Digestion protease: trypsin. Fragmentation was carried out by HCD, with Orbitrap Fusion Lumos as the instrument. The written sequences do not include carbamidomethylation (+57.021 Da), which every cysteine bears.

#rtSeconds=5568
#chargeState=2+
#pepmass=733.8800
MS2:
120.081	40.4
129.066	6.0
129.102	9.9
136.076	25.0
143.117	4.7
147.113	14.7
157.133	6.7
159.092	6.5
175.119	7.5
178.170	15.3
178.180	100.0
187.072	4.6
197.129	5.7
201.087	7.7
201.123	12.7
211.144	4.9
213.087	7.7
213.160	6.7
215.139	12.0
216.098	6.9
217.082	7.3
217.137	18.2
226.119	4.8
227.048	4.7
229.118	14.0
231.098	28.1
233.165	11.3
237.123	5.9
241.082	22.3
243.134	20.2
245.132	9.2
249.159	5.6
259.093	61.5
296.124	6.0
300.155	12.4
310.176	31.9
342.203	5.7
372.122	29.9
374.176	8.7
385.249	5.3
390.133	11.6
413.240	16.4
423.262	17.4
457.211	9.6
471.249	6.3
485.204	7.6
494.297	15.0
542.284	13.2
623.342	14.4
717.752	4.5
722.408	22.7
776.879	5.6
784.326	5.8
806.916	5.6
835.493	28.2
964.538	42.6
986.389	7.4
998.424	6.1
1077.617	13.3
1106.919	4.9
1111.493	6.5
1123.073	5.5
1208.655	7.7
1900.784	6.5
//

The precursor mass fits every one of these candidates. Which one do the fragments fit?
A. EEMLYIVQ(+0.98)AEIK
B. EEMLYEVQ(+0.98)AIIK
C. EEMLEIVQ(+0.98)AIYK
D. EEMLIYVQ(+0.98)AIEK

The answer is C. The counts of b and y ions that match are 6 for A, 6 for B, 12 for C and 6 for D.

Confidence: high
Ions assigned:
ion	m/z
b2	259.093
y8	964.538
y2	310.176
b3-H2O	372.122
y7	835.493
a2	231.098
immonium Y	136.076
y6	722.408
b2-H2O	241.082
LE internal	243.134
ML-CO internal	217.137
y3	423.262
IVQ(+0.98)A internal	413.240
y4	494.297
y1	147.113
y5	623.342
VQ(+0.98) internal	229.118
y9	1077.617
VQ(+0.98)-CO internal	201.123
VQ(+0.98)A internal	300.155
LE-CO internal	215.139
b3	390.133
y1-H2O	129.102
ML internal	245.132
EML internal	374.176
y10	1208.655
Q(+0.98)A internal	201.087
b4-H2O	485.204
IV internal	213.160
EIVQ(+0.98) internal	471.249
EIV internal	342.203